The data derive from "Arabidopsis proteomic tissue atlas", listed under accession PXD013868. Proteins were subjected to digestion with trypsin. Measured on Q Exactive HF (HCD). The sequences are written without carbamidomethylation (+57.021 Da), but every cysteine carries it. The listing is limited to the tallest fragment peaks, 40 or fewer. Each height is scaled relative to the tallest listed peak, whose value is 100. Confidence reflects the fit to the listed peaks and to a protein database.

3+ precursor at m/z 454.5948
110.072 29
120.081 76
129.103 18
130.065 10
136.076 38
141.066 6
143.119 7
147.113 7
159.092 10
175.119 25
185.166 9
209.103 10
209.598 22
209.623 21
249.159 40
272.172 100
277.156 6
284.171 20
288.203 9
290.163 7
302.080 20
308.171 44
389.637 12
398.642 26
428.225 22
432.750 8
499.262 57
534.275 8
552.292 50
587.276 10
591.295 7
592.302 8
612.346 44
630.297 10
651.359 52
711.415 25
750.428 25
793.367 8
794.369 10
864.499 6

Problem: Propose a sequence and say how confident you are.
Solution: HAVPFVVLAGSHK
Assignment confidence: 99%
Could also be: none

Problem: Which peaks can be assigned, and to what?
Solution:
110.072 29 imm(H)
120.081 76 imm(F)
129.103 18 y1-H2O
130.065 10 unknown
136.076 38 unknown
141.066 6 unknown
143.119 7 unknown
147.113 7 y1
159.092 10 unknown
175.119 25 unknown
185.166 9 unknown
209.103 10 b2
209.598 22 unknown
209.623 21 unknown
249.159 40 unknown
272.172 100 unknown
277.156 6 unknown
284.171 20 y2
288.203 9 unknown
290.163 7 b3-H2O
302.080 20 unknown
308.171 44 b3
389.637 12 unknown
398.642 26 unknown
428.225 22 y4
432.750 8 unknown
499.262 57 y5
534.275 8 unknown
552.292 50 b5
587.276 10 unknown
591.295 7 unknown
592.302 8 unknown
612.346 44 y6
630.297 10 unknown
651.359 52 b6
711.415 25 y7
750.428 25 b7
793.367 8 unknown
794.369 10 unknown
864.499 6 unknown